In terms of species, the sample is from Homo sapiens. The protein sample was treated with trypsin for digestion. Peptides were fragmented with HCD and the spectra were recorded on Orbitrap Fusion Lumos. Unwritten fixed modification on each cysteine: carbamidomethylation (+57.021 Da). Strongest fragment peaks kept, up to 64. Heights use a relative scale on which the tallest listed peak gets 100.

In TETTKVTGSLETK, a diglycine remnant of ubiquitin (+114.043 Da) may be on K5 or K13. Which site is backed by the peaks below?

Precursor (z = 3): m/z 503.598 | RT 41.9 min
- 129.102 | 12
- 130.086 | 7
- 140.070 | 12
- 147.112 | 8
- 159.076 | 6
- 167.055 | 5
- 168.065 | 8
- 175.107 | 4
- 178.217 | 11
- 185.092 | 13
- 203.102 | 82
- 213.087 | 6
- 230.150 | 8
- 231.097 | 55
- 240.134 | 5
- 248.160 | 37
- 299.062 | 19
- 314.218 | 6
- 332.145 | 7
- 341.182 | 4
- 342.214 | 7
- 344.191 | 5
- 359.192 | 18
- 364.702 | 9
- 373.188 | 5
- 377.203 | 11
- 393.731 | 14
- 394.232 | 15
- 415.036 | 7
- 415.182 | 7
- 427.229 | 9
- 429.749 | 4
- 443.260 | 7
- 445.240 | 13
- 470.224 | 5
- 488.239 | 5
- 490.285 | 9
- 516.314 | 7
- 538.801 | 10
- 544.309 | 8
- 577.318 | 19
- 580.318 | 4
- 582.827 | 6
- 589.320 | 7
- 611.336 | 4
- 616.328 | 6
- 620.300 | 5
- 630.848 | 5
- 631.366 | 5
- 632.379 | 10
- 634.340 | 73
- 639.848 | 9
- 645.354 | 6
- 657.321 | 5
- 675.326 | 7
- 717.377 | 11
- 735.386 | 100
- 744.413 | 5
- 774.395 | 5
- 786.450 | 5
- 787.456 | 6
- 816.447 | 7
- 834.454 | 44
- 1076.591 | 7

K5, not K13, is consistent with y6 at 634.340, y7 at 735.386 and y8 at 834.454. The position is K5, as in TETTK(gg)VTGSLETK.

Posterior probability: 99%
Fragment annotation: y7 (735.386); a2 (203.102); y6 (634.340); b2 (231.097); y8 (834.454); y2 (248.160); y5 (577.318); y3-H2O (359.192); int(TTK(gg)) (445.240); y1-H2O (129.102); y7-H2O (717.377); y3 (377.203); y9(2+) (538.801); y4 (490.285); y11(2+) (639.848); int(TTK(gg)-H2O) (427.229); y1 (147.112); y2-H2O (230.150); int(TTK(gg)V) (544.309); b5 (675.326); int(K(gg)V) (342.214); y8-H2O (816.447); y9 (1076.591); y1-NH3 (130.086); b3 (332.145); y10(2+) (589.320); b4-H2O (415.182); int(TK(gg)V) (443.260); int(TG) (159.076); y6-H2O (616.328); int(K(gg)V-CO) (314.218); b2-H2O (213.087); b5-H2O (657.321); int(TK(gg)) (344.191); b6 (774.395); y11-H2O(2+) (630.848); y10-H2O(2+) (580.318)